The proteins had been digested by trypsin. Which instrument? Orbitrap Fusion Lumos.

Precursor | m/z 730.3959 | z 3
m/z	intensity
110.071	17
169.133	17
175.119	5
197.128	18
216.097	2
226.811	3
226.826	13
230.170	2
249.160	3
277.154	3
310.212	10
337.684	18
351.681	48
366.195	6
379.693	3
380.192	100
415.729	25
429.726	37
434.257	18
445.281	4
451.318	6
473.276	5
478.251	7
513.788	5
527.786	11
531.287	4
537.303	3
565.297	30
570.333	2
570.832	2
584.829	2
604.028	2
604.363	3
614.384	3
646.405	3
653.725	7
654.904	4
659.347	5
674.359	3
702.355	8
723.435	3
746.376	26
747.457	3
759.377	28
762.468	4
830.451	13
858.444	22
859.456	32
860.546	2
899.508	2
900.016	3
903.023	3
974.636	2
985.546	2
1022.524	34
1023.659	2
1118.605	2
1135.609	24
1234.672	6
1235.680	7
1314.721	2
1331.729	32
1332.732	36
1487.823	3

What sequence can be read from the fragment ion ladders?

The precursor m/z of 730.3959 at charge 3+ translates to a neutral mass of 2188.166 Da.

From a start of water plus a proton (19.018), the y ions read from the C-terminal end:
y1 175.119: +156.101 = R
y ion 531.287: +356.168 = a stretch that the mass alone does not identify
y ion 659.347: +128.060 = Q
y ion 746.376: +87.029 = S
y ion 859.456: +113.080 = L/I
y ion 1022.524: +163.068 = Y
y ion 1135.609: +113.085 = L/I
y ion 1234.672: +99.063 = V
y ion 1331.729: +97.057 = P
y ion 1487.823: +156.094 = a gap that fits R, or G + V (order open)
Step from the final y ion to the whole peptide (MH+): 701.35 = a stretch that the mass alone does not identify

We read the b series from the N-terminus, starting from a proton (1.007):
b1 434.257: +433.250 = E with the terminal +304.21
b2 565.297: +131.040 = M
b3 702.355: +137.058 = H
b4 759.377: +57.022 = G
b5 858.444: +99.067 = V

From these steps alone: [TMTpro]-EMHGVPVLYLSQ[356.168]R. Read L as L or I.

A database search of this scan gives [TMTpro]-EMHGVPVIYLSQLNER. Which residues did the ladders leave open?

LNE accounts for the 356.168 gap (calc. 356.170).
Whole peptide: calculated 2188.164 Da, measured 2188.166.

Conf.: 0.99
Assignments:
110.071 → Imm-H
169.133 → int(VP-CO)
175.119 → y1
197.128 → int(VP)
216.097 → int(SQ)
249.160 → int(IY-CO)
277.154 → int(IY)
310.212 → int(PVI)
351.681 → b3^2+
380.192 → b4^2+
429.726 → b5^2+
434.257 → b1
473.276 → int(PVIY)
478.251 → b6^2+
527.786 → b7^2+
531.287 → y4
537.303 → a2
565.297 → b2
659.347 → y5
674.359 → a3
702.355 → b3
746.376 → y6
759.377 → b4
830.451 → a5
858.444 → b5
859.456 → y7
1022.524 → y8
1135.609 → y9
1234.672 → y10
1235.680 → y10 13C
1331.729 → y11
1332.732 → y11 13C
1487.823 → y13